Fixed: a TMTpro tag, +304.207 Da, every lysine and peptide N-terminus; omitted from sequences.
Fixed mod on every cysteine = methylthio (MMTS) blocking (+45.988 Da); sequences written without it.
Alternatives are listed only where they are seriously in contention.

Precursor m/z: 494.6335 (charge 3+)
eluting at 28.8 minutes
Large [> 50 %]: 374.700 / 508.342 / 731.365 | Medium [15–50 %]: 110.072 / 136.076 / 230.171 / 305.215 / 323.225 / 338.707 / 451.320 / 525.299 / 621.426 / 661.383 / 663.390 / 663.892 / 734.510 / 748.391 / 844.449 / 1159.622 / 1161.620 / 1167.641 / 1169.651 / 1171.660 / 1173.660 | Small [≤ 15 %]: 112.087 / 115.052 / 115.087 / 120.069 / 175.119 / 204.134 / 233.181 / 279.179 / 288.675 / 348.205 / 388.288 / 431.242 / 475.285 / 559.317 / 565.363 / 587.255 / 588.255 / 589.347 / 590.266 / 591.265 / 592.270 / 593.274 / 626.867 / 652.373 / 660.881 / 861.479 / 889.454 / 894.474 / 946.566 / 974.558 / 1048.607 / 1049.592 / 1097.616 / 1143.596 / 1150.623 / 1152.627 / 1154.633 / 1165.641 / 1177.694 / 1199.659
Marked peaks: y1 = 451.320, y2 = 508.342, y3 = 621.426, y4 = 734.510, b2^2 = 288.675, b4 = 748.391, b4^2 = 374.700, b5 = 861.479, b5^2 = 431.242, b6 = 974.558, b2-NH3 = 559.317, b4-NH3 = 731.365, b5-NH3 = 844.449, a6 = 946.566, immonium R-NH3 = 112.087, intact tag = 305.215
Best candidate: RDGDILGK (prob. 99%)
Error: -4.9 ppm
Explained intensity: 40%
Protein: 10 kDa heat shock protein, mitochondrial (HSPE1, P61604)
Measured neutral mass: 1480.879 Da
Termini: one end was not made by the enzyme

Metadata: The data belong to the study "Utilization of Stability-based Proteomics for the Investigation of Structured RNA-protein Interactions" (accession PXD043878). Species of origin: Homo sapiens. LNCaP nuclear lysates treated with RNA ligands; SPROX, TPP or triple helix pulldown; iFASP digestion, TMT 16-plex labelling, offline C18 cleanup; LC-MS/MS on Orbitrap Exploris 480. Recorded for this sample: strain: LNCaP; material: nuclear lysate. Proteins were proteolysed with trypsin. Data were collected with HCD fragmentation on Orbitrap Exploris 480.